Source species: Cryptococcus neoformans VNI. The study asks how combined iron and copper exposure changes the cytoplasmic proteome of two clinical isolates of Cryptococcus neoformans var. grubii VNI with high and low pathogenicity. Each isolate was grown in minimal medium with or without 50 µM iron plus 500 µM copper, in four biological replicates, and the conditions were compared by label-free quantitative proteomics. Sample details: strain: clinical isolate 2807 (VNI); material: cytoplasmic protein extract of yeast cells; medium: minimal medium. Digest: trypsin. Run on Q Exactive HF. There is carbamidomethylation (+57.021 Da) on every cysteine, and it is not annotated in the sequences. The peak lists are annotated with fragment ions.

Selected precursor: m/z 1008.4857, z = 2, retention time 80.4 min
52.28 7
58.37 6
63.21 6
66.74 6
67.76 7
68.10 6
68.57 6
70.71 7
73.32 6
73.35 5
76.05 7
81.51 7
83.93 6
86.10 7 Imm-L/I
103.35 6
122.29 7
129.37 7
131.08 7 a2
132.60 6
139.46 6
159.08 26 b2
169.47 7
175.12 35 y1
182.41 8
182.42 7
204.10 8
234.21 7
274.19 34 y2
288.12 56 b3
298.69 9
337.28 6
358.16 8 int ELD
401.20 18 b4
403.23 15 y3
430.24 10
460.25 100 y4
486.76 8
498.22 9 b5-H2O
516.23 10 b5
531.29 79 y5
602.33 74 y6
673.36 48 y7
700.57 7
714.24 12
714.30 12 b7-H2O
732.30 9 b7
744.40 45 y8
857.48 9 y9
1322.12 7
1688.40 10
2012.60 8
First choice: SAELDDTNAQNLAAAAGEVR - 0.99
Calculated mass: 2014.9556 Da
Organism: Cryptococcus neoformans
Precursor neutral mass: 2014.957 Da